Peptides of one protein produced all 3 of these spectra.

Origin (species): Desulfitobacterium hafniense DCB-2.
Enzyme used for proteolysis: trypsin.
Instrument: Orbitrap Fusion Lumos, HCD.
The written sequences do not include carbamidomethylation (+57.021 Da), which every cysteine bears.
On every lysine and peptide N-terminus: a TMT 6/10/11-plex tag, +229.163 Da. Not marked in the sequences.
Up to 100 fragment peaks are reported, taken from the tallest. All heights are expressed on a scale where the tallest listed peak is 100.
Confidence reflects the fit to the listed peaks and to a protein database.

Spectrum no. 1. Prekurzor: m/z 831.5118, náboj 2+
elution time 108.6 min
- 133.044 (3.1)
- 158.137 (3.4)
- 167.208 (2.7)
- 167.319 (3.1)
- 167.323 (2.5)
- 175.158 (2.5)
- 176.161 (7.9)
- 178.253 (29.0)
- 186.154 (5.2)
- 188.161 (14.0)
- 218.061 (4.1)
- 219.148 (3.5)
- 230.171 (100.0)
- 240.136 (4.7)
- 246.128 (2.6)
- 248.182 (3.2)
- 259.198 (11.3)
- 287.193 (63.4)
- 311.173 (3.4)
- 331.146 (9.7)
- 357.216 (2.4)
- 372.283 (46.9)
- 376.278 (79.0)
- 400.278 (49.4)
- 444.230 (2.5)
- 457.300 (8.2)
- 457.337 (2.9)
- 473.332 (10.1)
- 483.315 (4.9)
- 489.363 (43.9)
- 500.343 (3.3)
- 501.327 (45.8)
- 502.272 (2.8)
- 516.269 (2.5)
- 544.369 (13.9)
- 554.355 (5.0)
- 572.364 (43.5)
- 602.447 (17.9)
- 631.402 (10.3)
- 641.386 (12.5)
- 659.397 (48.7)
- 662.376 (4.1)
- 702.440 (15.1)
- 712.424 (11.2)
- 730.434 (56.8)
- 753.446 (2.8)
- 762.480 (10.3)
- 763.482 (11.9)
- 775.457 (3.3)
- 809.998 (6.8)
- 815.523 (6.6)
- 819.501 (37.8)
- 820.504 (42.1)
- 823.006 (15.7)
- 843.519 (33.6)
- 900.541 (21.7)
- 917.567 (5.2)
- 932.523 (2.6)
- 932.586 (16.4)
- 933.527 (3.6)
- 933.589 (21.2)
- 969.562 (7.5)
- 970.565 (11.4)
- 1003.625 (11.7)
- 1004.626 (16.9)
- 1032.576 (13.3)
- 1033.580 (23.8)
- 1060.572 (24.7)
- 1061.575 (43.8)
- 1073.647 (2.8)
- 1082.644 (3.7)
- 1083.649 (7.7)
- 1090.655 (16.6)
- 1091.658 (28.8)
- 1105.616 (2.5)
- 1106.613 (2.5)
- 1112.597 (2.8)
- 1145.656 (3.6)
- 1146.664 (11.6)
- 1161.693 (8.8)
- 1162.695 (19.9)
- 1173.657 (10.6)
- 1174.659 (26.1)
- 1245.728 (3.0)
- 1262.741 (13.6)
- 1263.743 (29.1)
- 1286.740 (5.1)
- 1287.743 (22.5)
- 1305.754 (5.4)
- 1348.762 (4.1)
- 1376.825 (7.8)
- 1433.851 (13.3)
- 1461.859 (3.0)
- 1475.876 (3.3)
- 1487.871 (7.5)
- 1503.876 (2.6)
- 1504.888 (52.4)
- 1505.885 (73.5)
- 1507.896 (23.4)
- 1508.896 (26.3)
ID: GITASALGCLLK [firm, 99%]
Labelled peaks: y(1) (376.278) | y(2) (489.363) | y(3) (602.447) | y(4) (762.480) | y(5) (819.501) | y(6) (932.586) | y(7) (1003.625) | y(8) (1090.655) | y(9) (1161.693) | y(10) (1262.741) | b(1) (287.193) | b(2) (400.278) | b(3) (501.327) | b(4) (572.364) | b(5) (659.397) | b(6) (730.434) | b(7) (843.519) | b(8) (900.541) | b(9) (1060.572) | b(10) (1173.657) | b(11) (1286.740) | b(3)-H2O (483.315) | b(4)-H2O (554.355) | b(5)-H2O (641.386) | b(6)-H2O (712.424) | a(1) (259.198) | a(2) (372.283) | a(3) (473.332) | a(4) (544.369) | a(5) (631.402) | a(6) (702.440) | a(7) (815.523) | a(9) (1032.576) | a(10) (1145.656) | int GC (218.061) | int LGC (331.146) | int LGCL (444.230) | immonium C(cam) (133.044) | whole tag (230.171)

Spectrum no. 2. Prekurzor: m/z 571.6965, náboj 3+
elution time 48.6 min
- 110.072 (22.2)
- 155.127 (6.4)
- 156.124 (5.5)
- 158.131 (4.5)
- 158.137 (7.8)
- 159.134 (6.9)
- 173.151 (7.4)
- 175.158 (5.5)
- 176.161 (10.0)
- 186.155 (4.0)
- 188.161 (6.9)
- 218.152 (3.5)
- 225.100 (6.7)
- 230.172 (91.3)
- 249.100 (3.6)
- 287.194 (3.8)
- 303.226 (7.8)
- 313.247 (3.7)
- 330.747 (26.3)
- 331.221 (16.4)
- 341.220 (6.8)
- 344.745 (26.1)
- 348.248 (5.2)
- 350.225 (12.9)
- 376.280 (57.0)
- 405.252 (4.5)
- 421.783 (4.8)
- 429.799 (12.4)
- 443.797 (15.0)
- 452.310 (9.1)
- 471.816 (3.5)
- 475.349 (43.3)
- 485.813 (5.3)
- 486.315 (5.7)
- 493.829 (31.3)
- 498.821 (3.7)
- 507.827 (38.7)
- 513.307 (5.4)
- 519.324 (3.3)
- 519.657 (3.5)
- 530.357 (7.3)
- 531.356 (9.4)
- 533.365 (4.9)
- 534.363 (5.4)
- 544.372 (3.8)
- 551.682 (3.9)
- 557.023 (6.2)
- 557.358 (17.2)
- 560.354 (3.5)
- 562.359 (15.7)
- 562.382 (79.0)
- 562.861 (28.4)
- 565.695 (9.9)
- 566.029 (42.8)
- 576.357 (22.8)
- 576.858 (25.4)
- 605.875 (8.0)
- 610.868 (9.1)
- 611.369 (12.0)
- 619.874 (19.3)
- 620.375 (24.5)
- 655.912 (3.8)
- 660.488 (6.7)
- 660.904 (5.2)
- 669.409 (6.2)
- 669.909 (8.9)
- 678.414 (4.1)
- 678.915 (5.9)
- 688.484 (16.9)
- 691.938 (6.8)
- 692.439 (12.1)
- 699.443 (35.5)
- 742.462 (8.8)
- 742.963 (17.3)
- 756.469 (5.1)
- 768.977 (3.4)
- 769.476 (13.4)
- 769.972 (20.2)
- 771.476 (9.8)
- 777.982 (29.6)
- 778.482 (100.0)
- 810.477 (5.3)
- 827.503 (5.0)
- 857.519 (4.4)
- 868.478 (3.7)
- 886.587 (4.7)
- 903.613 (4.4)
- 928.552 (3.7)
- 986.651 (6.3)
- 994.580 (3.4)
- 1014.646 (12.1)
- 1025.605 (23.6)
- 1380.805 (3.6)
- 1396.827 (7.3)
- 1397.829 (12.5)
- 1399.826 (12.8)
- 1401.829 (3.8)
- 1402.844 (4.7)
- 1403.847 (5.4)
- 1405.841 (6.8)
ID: TKPTQHSVK [firm, 99%]
Labelled peaks: y(1) (376.280) | y(2) (475.349) | y(3) (562.382) | y(4) (699.443) | y(4)++ (350.225) | y(5) (827.503) | y(6) (928.552) | y(7) (1025.605) | y(7)++ (513.307) | y(8)++ (691.938) | b(1) (331.221) | b(2) (688.484) | b(2)++ (344.745) | b(4) (886.587) | b(4)++ (443.797) | b(5) (1014.646) | b(5)++ (507.827) | b(6)++ (576.357) | b(7)++ (619.874) | b(8)++ (669.409) | y(3)-H2O (544.372) | y(4)-H2O++ (341.220) | y(5)-NH3 (810.477) | y(5)-H2O++ (405.252) | b(5)-H2O++ (498.821) | b(7)-H2O++ (610.868) | a(1) (303.226) | a(2) (660.488) | a(5) (986.651) | precursor-H2O+++ (565.695) | precursor-NH3+++ (566.029) | immonium H (110.072) | whole tag (230.172) | b(6)++ isotope (576.858) | b(7)-H2O++ isotope (611.369) | b(7)++ isotope (620.375) | b(8)++ isotope (669.909)

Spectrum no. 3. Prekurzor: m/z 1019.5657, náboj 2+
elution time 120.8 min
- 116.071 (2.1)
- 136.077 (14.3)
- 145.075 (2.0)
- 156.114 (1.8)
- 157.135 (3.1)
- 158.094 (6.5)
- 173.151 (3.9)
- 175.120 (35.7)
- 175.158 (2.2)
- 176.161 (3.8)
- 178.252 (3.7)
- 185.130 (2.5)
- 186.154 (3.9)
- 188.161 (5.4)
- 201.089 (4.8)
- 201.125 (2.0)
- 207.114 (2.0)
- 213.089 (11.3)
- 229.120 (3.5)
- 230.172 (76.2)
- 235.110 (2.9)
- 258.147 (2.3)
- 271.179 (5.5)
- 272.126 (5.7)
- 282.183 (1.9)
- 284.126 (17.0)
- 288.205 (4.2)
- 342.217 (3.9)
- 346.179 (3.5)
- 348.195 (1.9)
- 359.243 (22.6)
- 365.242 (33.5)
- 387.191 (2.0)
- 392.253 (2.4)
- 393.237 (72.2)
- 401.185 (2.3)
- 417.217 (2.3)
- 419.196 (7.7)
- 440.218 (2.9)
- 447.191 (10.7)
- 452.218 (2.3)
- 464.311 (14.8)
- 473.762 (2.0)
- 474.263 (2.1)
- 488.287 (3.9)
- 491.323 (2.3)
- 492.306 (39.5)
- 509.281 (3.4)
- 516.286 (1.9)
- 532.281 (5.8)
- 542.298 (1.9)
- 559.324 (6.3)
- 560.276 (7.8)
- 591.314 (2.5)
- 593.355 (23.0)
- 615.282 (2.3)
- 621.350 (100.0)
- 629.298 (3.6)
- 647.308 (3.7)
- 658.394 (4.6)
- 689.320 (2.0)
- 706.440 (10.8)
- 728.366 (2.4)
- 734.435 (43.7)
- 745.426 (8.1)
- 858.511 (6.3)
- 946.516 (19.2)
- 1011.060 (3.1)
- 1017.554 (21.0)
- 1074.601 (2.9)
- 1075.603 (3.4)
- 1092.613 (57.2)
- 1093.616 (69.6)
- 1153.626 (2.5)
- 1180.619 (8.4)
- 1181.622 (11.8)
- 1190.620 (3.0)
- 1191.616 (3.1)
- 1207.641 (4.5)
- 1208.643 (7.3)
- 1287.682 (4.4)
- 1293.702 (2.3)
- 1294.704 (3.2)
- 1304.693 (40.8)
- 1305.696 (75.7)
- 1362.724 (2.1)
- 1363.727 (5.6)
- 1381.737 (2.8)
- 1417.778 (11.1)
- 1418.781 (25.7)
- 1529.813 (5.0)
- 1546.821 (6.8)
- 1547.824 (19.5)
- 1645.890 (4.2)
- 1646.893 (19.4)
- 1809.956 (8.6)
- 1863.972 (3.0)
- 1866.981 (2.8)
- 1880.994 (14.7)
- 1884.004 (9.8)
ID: YVELPDAYLSVAEALR [firm, 99%]
Labelled peaks: y(1) (175.120) | y(2) (288.205) | y(3) (359.243) | y(4) (488.287) | y(5) (559.324) | y(6) (658.394) | y(7) (745.426) | y(8) (858.511) | y(10) (1092.613) | y(11) (1207.641) | y(12) (1304.693) | y(13) (1417.778) | y(14) (1546.821) | y(15) (1645.890) | b(1) (393.237) | b(2) (492.306) | b(3) (621.350) | b(4) (734.435) | b(6) (946.516) | b(7) (1017.554) | b(8) (1180.619) | b(9) (1293.702) | y(1)-NH3 (158.094) | y(2)-NH3 (271.179) | y(3)-NH3 (342.217) | y(5)-NH3 (542.298) | y(10)-H2O (1074.601) | y(11)-NH3 (1190.620) | b(10)-H2O (1362.724) | a(1) (365.242) | a(2) (464.311) | a(3) (593.355) | a(4) (706.440) | precursor-NH3++ (1011.060) | int AL-CO (157.135) | int AL (185.130) | int AE (201.089) | int LS (201.125) | int AY-CO (207.114) | int PD (213.089) | int VE (229.120) | int AY (235.110) | int SVA (258.147) | int AEA (272.126) | int PDA (284.126) | int AYL (348.195) | int SVAE (387.191) | int PDAY (447.191) | int PDAYL (560.276) | int PDAYLS (647.308) | immonium Y (136.077) | whole tag (230.172) | y(10)-H2O isotope (1075.603) | y(10) isotope (1093.616) | b(8) isotope (1181.622) | y(11)-NH3 isotope (1191.616) | b(9) isotope (1294.704)

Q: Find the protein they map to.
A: CTP synthase (pyrG, Q24MK9).

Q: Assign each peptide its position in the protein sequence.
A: GITASALGCLLK (18-29), TKPTQHSVK (189-197), YVELPDAYLSVAEALR (299-314).

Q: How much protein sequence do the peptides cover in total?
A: 37 of 532 residues, which is 7%.